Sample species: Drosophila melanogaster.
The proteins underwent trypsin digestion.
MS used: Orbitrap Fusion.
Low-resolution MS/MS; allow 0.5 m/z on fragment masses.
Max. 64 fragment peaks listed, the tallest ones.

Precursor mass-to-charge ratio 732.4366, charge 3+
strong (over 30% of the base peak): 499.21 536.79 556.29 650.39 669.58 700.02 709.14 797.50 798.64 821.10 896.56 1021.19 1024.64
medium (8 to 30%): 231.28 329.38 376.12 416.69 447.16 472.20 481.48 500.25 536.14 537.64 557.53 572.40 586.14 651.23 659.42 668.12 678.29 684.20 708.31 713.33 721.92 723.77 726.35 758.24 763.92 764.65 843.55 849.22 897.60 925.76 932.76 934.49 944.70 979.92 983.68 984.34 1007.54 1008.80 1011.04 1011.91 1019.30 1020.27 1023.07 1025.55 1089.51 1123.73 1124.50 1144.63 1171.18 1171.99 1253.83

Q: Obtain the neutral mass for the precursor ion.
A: 2194.288 Da, obtained as 3 × (m/z − 1.00728).

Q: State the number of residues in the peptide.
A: 15 amino acid residues.

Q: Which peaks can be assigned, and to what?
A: 499.21 -> y(4); 556.29 -> y(5) +G; 669.58 -> y(6) +L; 797.50 -> y(7) +Q; 896.56 -> y(8) +V; 1024.64 -> y(9) +Q; 1123.73 -> y(10) +V; 329.38 -> b(1) +(tmt)-V; 536.79 -> b(5)²⁺; 650.39 -> b(7)²⁺ +VQ; 700.02 -> b(8)²⁺ +V; 763.92 -> b(9)²⁺ +Q; 849.22 -> b(11)²⁺ +LG; 1011.04 -> b(14)²⁺ +PQV; 500.25 -> y(4) M+1; 1025.55 -> y(9) M+1

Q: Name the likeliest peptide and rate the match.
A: (tmt)-VQK(tmt)EEVQVQLGPQVR
Reliability: 0.99

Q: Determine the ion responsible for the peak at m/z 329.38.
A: m/z 329.38 is identified as b(1), representing the first residue (V), charge 1+.